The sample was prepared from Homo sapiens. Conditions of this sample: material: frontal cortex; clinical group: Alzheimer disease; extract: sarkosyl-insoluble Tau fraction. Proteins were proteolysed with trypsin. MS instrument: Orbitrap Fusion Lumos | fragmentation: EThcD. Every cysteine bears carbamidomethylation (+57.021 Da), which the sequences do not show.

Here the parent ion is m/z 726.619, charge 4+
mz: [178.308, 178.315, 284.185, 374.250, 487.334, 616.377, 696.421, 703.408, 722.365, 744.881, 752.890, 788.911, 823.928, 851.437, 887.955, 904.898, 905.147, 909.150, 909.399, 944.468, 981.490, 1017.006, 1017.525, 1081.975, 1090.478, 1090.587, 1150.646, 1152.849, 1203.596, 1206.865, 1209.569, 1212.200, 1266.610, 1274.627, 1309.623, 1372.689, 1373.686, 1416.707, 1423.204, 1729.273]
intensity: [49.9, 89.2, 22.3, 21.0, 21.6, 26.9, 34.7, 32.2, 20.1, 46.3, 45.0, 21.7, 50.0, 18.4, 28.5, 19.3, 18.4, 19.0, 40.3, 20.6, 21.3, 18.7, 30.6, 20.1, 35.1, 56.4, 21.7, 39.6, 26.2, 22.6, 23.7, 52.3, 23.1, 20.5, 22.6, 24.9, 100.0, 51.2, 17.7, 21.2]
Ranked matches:
#1 RLSLESEGAGEGAAASPELSALEEAFRR (90%)
Intensity explained: 47%; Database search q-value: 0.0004; Protein's organism: Homo sapiens; Measured neutral mass: 2902.447 Da; Order not fixed by the main ion series: R1-L2, E7-G10, S16-R27
Interpreted peaks:
| m/z | ion |
|---|---|
| 1373.686 | c27++ |
| 1416.707 | c15+ |
| 823.928 | y15++ |
| 744.881 | z13++ |
| 752.890 | y13++ |
| 703.408 | c6+ |
| 1017.525 | c10+ |
| 887.955 | y17++ |
| 616.377 | c5+ |
| 1203.596 | c12+ |
| 1209.569 | z24++ |
| 1309.623 | z26++ |
| 487.334 | c4+ |
| 374.250 | c3+ |
| 944.468 | z18++ |
| 1274.627 | c13+ |
| 722.365 | parent-NH3++++ |
| 851.437 | z16++ |